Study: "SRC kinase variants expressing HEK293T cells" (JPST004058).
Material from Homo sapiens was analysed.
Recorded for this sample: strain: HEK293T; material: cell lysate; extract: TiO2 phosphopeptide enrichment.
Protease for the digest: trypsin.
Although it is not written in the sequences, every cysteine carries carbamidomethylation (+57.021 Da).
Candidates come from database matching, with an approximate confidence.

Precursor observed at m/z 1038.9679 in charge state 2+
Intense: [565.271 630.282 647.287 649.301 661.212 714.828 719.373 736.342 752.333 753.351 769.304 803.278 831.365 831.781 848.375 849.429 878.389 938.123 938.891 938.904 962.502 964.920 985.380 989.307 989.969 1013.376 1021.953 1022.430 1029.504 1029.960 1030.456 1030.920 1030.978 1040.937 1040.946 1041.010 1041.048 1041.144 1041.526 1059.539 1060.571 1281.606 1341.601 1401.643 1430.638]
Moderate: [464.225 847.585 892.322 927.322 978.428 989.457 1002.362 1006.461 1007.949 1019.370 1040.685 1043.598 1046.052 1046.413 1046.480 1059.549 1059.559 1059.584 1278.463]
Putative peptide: LSDTTEY[+79.9663]QPILSSYSHR
Confidence: 0.90
Lower-ranked matches: none
Modified residues: phosphorylation on Y7
Formula: C87H134N23O34P
Precursor error: +0.5 ppm
Matched intensity: 28%
Backbone bonds with an ion: 7 of 16
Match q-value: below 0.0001
Source protein: Regulation of nuclear pre-mRNA domain-containing protein 2 (RPRD2, Q5VT52)
Measured neutral mass: 2075.921 Da
Order not shown by the fragments: L1-S2, D3-E6, Y7-Q8, S13-R17
Explained peaks:
m/z 736.342: y6+
m/z 1341.601: b11+
m/z 1030.456: p-NH3++
m/z 849.429: y7+
m/z 989.969: p-H3PO4++
m/z 1029.960: p-H2O++
m/z 938.904: y15++
m/z 1430.638: y11+
m/z 962.502: y8+
m/z 647.287: b6+
m/z 649.301: y5+
m/z 1059.559: y9+